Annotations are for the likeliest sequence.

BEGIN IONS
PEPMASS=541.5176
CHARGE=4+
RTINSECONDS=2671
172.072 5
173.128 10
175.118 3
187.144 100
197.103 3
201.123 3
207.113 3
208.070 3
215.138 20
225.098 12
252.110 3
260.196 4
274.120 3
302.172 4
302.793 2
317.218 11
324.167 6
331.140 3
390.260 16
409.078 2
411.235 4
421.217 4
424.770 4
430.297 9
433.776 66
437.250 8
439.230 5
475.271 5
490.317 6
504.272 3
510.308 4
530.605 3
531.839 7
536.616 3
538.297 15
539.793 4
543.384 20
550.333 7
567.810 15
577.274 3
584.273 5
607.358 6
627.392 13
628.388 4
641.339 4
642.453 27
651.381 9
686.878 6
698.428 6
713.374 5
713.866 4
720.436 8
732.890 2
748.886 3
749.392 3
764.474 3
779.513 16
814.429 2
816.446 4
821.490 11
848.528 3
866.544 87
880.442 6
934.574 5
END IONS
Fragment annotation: 627.392 -> y6+ | 698.428 -> y7+ +A | 475.271 -> y10++ +GGH | 567.810 -> y13++ +GGA | 641.339 -> y14++ +F | 713.374 -> y16++ +GS | 748.886 -> y17++ +A | 172.072 -> b2+ +GN | 749.392 -> y17++ isotope
Peptide candidates:
  GNFGGSFAGSFGGAGGHAPGVARK (fairly confident)
Formula: C95H139N31O28
Theoretical neutral mass: 2162.0406 Da
Share of listed intensity explained: 9%
Bond coverage: 8 of 23
Source protein: Heterogeneous nuclear ribonucleoprotein M (Hnrnpm, Q9D0E1)
Residues: 627-650
Measured neutral mass: 2162.041 Da
Residues the ladder does not order: G1-N2, F3-F7, G9-S10, G12-A14, G15-H17, P19-K24

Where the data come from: The sample under study is from Mus musculus. Conditions of this sample: strain: NRAS-mutated mouse melanoma cells; material: cultured melanoma cells; medium: HAM F-12 with 10% fetal bovine serum; extract: anti-ARAF immunoprecipitation, on-bead tryptic digest. Protein cleavage by trypsin. Precursors were fragmented using HCD; instrument: Q Exactive HF-X.